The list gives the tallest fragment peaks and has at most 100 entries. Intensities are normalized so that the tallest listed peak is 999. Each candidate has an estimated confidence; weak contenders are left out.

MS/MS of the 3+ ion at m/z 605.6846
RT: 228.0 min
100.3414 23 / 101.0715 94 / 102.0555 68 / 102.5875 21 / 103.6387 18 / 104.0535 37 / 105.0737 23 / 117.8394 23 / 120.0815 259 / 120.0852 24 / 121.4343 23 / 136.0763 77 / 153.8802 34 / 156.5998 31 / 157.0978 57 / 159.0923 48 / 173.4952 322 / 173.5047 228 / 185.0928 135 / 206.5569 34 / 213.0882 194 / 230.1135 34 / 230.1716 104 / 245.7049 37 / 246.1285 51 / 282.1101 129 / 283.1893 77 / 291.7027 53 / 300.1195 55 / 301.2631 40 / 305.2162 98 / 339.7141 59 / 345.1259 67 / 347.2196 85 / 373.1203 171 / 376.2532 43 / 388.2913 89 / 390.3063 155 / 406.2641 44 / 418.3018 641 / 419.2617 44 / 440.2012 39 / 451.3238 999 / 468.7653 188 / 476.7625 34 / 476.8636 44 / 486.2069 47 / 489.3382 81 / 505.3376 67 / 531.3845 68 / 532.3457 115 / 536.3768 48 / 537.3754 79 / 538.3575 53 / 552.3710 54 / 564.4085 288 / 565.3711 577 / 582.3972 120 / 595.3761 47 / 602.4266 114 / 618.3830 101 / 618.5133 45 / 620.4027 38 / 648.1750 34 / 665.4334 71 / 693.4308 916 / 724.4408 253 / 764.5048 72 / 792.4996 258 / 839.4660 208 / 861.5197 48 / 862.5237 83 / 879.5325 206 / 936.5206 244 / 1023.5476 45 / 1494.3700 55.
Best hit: (+304.21)-LFQVSPDC(+57.02)LK(+304.21) (very high)
Modifications: a TMTpro tag on the N-terminus, carbamidomethylation on C8 and a TMTpro tag on K10
Elemental formula: C70[13C]14H137N15[15N]4O22S
Explained intensity: 68%
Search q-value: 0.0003
Observed mass: 1814.032 Da
Peak labels:
* 451.3238 = y1
* 693.4308 = b3
* 418.3018 = b1
* 565.3711 = b2
* 564.4085 = y2
* 120.0815 = imm F
* 792.4996 = b4
* 724.4408 = y3
* 936.5206 = y5
* 839.4660 = y4
* 879.5325 = b5
* 213.0882 = internal PD
* 468.7653 = y5^2
* 373.1203 = internal PDC(+57.02)
* 390.3063 = a1
* 185.0928 = internal SP
* 282.1101 = internal SPD-H2O
* 305.2162 = whole tag
* 101.0715 = imm Q
* 537.3754 = a2
* 764.5048 = a4
* 665.4334 = a3
* 157.0978 = internal SP-CO
* 300.1195 = internal SPD
* 861.5197 = b5-H2O
* 486.2069 = internal PDC(+57.02)L
* 1023.5476 = y6

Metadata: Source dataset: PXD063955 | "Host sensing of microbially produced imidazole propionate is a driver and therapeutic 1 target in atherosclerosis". This one is from Mus musculus. Proteolytic enzyme: trypsin. Tandem mass spectra were obtained on Orbitrap Fusion by means of HCD fragmentation.